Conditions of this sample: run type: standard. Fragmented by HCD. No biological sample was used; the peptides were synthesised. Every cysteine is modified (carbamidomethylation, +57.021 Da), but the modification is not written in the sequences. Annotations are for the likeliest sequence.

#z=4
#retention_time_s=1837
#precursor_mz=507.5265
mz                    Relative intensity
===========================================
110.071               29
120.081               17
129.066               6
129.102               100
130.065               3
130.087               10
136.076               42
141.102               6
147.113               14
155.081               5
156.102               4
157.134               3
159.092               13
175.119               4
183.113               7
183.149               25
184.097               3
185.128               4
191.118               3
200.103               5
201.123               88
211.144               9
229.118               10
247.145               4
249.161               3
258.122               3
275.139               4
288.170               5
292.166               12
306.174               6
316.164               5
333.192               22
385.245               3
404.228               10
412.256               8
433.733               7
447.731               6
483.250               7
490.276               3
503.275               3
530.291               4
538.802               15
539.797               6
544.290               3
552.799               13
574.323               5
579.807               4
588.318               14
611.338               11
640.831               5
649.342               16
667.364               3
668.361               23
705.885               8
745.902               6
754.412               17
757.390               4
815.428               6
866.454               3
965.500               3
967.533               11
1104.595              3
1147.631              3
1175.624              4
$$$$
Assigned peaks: [(110.071, "immonium H"), (129.102, "y_1-H2O"), (130.087, "y_1-NH3"), (136.076, "immonium Y"), (147.113, "y_1"), (159.092, "immonium W"), (183.149, "internal PL-CO"), (201.123, "a_2"), (211.144, "internal PL"), (229.118, "b_2"), (258.122, "internal AW"), (292.166, "internal YK"), (316.164, "y_2-NH3"), (333.192, "y_2"), (404.228, "y_3"), (503.275, "y_13^3"), (640.831, "y_11-NH3^2"), (649.342, "y_11^2"), (705.885, "y_12^2"), (745.902, "y_13-NH3^2"), (754.412, "y_13^2")]
Peptide matches: {"DLYKPLSATRINNHAWK": "90%"}
Modified residues: none | Molecular formula: C92H143N27O25 | Mass error: +1.0 ppm | Explained intensity: 63%